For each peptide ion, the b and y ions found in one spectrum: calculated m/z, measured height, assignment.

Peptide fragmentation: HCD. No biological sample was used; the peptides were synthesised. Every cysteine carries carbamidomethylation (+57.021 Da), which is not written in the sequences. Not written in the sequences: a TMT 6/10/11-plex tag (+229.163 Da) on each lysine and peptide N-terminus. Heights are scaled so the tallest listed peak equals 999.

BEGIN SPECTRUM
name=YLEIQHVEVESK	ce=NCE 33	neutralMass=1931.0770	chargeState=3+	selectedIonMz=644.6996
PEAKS
#1 507.285 (999) "b6^2+"
#2 876.503 (599) "b5"
#3 820.461 (589) "y5"
#4 463.308 (450) "y2"
#5 592.350 (450) "y3"
#6 635.360 (410) "b3"
#7 621.340 (390) "b8^2+"
#8 691.419 (330) "y4"
#9 556.819 (280) "b7^2+"
#10 748.444 (220) "b4"
#11 919.530 (190) "y6"
#12 528.798 (170) "y7^2+"
#13 376.276 (160) "y1"
#14 506.318 (80) "b2"
#15 393.234 (70) "b1"
#16 670.874 (60) "b9^2+"
#17 735.396 (30) "b10^2+"
#18 1056.589 (30) "y7"
#19 1013.562 (20) "b6"
#20 649.369 (10) "y9^2+"
END SPECTRUM

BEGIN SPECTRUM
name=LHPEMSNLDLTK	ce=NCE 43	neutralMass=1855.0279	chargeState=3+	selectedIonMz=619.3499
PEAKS
#1 480.313 (999) "b2"
#2 353.708 (869) "b4^2+"
#3 343.254 (709) "b1"
#4 477.323 (410) "y2"
#5 376.276 (390) "y1"
#6 590.407 (190) "y3"
#7 705.434 (170) "y4"
#8 240.660 (120) "b2^2+"
#9 419.228 (110) "b5^2+"
#10 706.409 (110) "b4"
#11 289.187 (80) "b3^2+"
#12 462.744 (60) "b6^2+"
#13 519.766 (30) "b7^2+"
#14 818.518 (30) "y5"
#15 837.449 (20) "b5"
#16 1038.524 (20) "b7"
#17 932.561 (10) "y6"
#18 1019.593 (10) "y7"
END SPECTRUM

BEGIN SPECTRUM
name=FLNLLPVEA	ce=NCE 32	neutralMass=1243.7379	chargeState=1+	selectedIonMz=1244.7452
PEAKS
#1 717.450 (999) "b4"
#2 830.534 (819) "b5"
#3 604.366 (689) "b3"
#4 490.323 (170) "b2"
#5 377.239 (160) "b1"
#6 415.219 (70) "y4"
#7 1026.655 (50) "b7"
#8 1155.698 (50) "b8"
#9 927.586 (30) "b6"
#10 528.303 (20) "y5"
END SPECTRUM

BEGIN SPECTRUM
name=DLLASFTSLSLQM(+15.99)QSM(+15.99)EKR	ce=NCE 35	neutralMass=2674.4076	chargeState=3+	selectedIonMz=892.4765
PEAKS
#1 345.197 (999) "b1"
#2 571.365 (733) "b3"
#3 458.281 (710) "b2"
#4 266.692 (621) "y2^2+"
#5 642.402 (621) "b4"
#6 729.434 (511) "b5"
#7 175.119 (422) "y1"
#8 876.503 (244) "b6"
#9 977.551 (244) "b7"
#10 1064.583 (178) "b8"
#11 1264.699 (155) "b10"
#12 532.377 (133) "y2"
#13 1177.667 (111) "b9"
#14 331.213 (89) "y3^2+"
#15 512.276 (44) "y6^2+"
#16 895.487 (44) "y5"
#17 1017.513 (44) "y15^2+"
#18 1505.841 (44) "b12"
#19 448.247 (22) "y5^2+"
#20 661.419 (22) "y3"
#21 1109.574 (22) "y17^2+"
END SPECTRUM